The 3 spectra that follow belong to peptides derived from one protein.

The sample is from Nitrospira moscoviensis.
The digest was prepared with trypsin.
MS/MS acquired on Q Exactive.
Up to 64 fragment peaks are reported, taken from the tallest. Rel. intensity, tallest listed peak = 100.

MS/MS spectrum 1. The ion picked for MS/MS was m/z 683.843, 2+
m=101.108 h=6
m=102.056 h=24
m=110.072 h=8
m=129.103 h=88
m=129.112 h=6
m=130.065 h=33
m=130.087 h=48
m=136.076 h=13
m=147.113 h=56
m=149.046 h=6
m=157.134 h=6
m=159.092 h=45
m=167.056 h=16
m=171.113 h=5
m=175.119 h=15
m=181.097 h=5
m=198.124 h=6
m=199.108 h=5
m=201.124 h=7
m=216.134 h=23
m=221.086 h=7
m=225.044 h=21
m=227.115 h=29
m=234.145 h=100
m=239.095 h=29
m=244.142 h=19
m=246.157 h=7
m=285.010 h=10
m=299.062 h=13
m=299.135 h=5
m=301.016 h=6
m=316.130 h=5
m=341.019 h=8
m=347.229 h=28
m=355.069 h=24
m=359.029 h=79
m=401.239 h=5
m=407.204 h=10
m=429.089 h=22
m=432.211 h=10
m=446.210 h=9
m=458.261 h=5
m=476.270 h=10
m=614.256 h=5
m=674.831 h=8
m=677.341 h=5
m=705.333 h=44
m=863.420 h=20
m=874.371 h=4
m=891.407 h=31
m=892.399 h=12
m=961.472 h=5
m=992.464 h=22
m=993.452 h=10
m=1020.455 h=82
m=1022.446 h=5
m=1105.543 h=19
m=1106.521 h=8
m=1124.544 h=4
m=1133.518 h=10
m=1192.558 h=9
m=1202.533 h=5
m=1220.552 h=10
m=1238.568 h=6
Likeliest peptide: SRYPSNWELSK, probability 99%
Interpreted peaks:
m=101.108 h=6 <imm K>
m=102.056 h=24 <imm E>
m=110.072 h=8 <none>
m=129.103 h=88 <y1-H2O+>
m=129.112 h=6 <imm R>
m=130.065 h=33 <none>
m=130.087 h=48 <y1-NH3+>
m=136.076 h=13 <imm Y>
m=147.113 h=56 <y1+>
m=149.046 h=6 <none>
m=157.134 h=6 <none>
m=159.092 h=45 <imm W>
m=167.056 h=16 <none>
m=171.113 h=5 <none>
m=175.119 h=15 <none>
m=181.097 h=5 <none>
m=198.124 h=6 <none>
m=199.108 h=5 <none>
m=201.124 h=7 <int. LS>
m=216.134 h=23 <y2-H2O+>
m=221.086 h=7 <none>
m=225.044 h=21 <none>
m=227.115 h=29 <b2-NH3+>
m=234.145 h=100 <y2+>
m=239.095 h=29 <none>
m=244.142 h=19 <b2+>
m=246.157 h=7 <none>
m=285.010 h=10 <none>
m=299.062 h=13 <none>
m=299.135 h=5 <int. PSN>
m=301.016 h=6 <none>
m=316.130 h=5 <int. WE>
m=341.019 h=8 <none>
m=347.229 h=28 <y3+>
m=355.069 h=24 <none>
m=359.029 h=79 <none>
m=401.239 h=5 <none>
m=407.204 h=10 <b3+>
m=429.089 h=22 <none>
m=432.211 h=10 <y7++>
m=446.210 h=9 <b7++>
m=458.261 h=5 <y4-H2O+>
m=476.270 h=10 <y4+>
m=614.256 h=5 <int. PSNWE>
m=674.831 h=8 <prec-H2O++>
m=677.341 h=5 <a6+>
m=705.333 h=44 <b6+>
m=863.420 h=20 <y7+>
m=874.371 h=4 <none>
m=891.407 h=31 <b7+>
m=892.399 h=12 <none>
m=961.472 h=5 <none>
m=992.464 h=22 <a8+>
m=993.452 h=10 <none>
m=1020.455 h=82 <b8+>
m=1022.446 h=5 <none>
m=1105.543 h=19 <y9-H2O+>
m=1106.521 h=8 <y9-NH3+>
m=1124.544 h=4 <none>
m=1133.518 h=10 <none>
m=1192.558 h=9 <none>
m=1202.533 h=5 <none>
m=1220.552 h=10 <none>
m=1238.568 h=6 <none>

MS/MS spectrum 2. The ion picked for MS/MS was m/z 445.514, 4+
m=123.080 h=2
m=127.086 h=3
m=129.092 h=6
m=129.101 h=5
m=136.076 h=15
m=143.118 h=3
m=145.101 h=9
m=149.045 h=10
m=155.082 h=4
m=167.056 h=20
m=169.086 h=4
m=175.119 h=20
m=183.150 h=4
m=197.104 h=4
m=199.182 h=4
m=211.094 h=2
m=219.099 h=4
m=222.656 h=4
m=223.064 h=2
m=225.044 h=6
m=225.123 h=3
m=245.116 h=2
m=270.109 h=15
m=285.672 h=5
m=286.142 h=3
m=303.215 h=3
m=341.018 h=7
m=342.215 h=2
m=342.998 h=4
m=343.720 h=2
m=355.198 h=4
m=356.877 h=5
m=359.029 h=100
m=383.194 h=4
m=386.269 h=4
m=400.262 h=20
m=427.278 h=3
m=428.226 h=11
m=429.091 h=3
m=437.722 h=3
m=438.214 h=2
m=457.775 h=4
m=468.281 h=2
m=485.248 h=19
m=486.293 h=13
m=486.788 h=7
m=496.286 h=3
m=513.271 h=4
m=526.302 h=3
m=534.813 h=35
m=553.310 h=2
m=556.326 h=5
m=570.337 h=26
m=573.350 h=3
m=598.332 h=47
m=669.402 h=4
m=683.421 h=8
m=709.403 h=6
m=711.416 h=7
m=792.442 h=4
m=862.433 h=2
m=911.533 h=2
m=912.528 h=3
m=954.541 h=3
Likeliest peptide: GRVDGLLPGDLLELRR, probability 99%
Interpreted peaks:
m=123.080 h=2 <none>
m=127.086 h=3 <none>
m=129.092 h=6 <none>
m=129.101 h=5 <none>
m=136.076 h=15 <none>
m=143.118 h=3 <none>
m=145.101 h=9 <none>
m=149.045 h=10 <none>
m=155.082 h=4 <none>
m=167.056 h=20 <none>
m=169.086 h=4 <none>
m=175.119 h=20 <y1+>
m=183.150 h=4 <none>
m=197.104 h=4 <b2-NH3+>
m=199.182 h=4 <none>
m=211.094 h=2 <none>
m=219.099 h=4 <none>
m=222.656 h=4 <y3++>
m=223.064 h=2 <none>
m=225.044 h=6 <none>
m=225.123 h=3 <none>
m=245.116 h=2 <none>
m=270.109 h=15 <int. PGD>
m=285.672 h=5 <none>
m=286.142 h=3 <int. DGL>
m=303.215 h=3 <none>
m=341.018 h=7 <none>
m=342.215 h=2 <none>
m=342.998 h=4 <none>
m=343.720 h=2 <y5++>
m=355.198 h=4 <none>
m=356.877 h=5 <y9+++>
m=359.029 h=100 <none>
m=383.194 h=4 <int. LPGD>
m=386.269 h=4 <none>
m=400.262 h=20 <y6++>
m=427.278 h=3 <y3-NH3+>
m=428.226 h=11 <b4+>
m=429.091 h=3 <none>
m=437.722 h=3 <none>
m=438.214 h=2 <none>
m=457.775 h=4 <y7++>
m=468.281 h=2 <none>
m=485.248 h=19 <b5+>
m=486.293 h=13 <none>
m=486.788 h=7 <none>
m=496.286 h=3 <none>
m=513.271 h=4 <none>
m=526.302 h=3 <y9-NH3++>
m=534.813 h=35 <y9++>
m=553.310 h=2 <none>
m=556.326 h=5 <y4-NH3+>
m=570.337 h=26 <a6+>
m=573.350 h=3 <y4+>
m=598.332 h=47 <b6+>
m=669.402 h=4 <y5-NH3+>
m=683.421 h=8 <a7+>
m=709.403 h=6 <none>
m=711.416 h=7 <b7+>
m=792.442 h=4 <none>
m=862.433 h=2 <none>
m=911.533 h=2 <none>
m=912.528 h=3 <none>
m=954.541 h=3 <y8-NH3+>

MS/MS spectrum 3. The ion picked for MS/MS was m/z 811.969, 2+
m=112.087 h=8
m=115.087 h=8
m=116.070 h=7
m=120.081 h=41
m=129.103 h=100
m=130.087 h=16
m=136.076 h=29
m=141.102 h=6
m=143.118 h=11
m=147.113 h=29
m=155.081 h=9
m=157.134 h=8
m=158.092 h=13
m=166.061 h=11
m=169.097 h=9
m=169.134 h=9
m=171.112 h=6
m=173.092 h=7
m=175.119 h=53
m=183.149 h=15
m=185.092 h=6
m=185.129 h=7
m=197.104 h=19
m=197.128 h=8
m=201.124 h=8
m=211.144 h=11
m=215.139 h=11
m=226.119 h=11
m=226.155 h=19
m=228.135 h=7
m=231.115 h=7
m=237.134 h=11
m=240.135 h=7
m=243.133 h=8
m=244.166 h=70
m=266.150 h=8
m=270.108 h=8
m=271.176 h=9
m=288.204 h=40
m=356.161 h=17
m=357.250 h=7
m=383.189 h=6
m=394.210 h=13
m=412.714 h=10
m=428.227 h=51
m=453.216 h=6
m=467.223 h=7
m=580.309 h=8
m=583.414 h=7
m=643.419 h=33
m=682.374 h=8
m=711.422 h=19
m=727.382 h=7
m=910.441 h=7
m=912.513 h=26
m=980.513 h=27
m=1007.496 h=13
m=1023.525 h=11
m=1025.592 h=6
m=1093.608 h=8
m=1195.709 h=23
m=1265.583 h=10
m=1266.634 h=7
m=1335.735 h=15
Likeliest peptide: GRVDGLLPGDLLELR, probability 99%
Interpreted peaks:
m=112.087 h=8 <imm R-NH3>
m=115.087 h=8 <none>
m=116.070 h=7 <none>
m=120.081 h=41 <none>
m=129.103 h=100 <none>
m=130.087 h=16 <none>
m=136.076 h=29 <none>
m=141.102 h=6 <none>
m=143.118 h=11 <none>
m=147.113 h=29 <none>
m=155.081 h=9 <none>
m=157.134 h=8 <none>
m=158.092 h=13 <y1-NH3+>
m=166.061 h=11 <none>
m=169.097 h=9 <none>
m=169.134 h=9 <none>
m=171.112 h=6 <none>
m=173.092 h=7 <none>
m=175.119 h=53 <y1+>
m=183.149 h=15 <none>
m=185.092 h=6 <none>
m=185.129 h=7 <none>
m=197.104 h=19 <b2-NH3+>
m=197.128 h=8 <none>
m=201.124 h=8 <none>
m=211.144 h=11 <none>
m=215.139 h=11 <none>
m=226.119 h=11 <none>
m=226.155 h=19 <none>
m=228.135 h=7 <none>
m=231.115 h=7 <none>
m=237.134 h=11 <none>
m=240.135 h=7 <none>
m=243.133 h=8 <none>
m=244.166 h=70 <none>
m=266.150 h=8 <none>
m=270.108 h=8 <int. PGD>
m=271.176 h=9 <y2-NH3+>
m=288.204 h=40 <y2+>
m=356.161 h=17 <none>
m=357.250 h=7 <none>
m=383.189 h=6 <none>
m=394.210 h=13 <none>
m=412.714 h=10 <none>
m=428.227 h=51 <b4+>
m=453.216 h=6 <none>
m=467.223 h=7 <none>
m=580.309 h=8 <none>
m=583.414 h=7 <none>
m=643.419 h=33 <y5+>
m=682.374 h=8 <none>
m=711.422 h=19 <b7+>
m=727.382 h=7 <none>
m=910.441 h=7 <none>
m=912.513 h=26 <y8+>
m=980.513 h=27 <b10+>
m=1007.496 h=13 <none>
m=1023.525 h=11 <none>
m=1025.592 h=6 <y9+>
m=1093.608 h=8 <b11+>
m=1195.709 h=23 <y11+>
m=1265.583 h=10 <none>
m=1266.634 h=7 <none>
m=1335.735 h=15 <b13+>

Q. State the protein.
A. OmpA-like domain-containing protein (NITMOv2_0169, A0A0K2G6X2).

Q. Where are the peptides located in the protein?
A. GRVDGLLPGDLLELR (195-209), GRVDGLLPGDLLELRR (195-210), SRYPSNWELSK (363-373).

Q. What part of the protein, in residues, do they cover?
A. 27 of 519 residues; coverage 5%.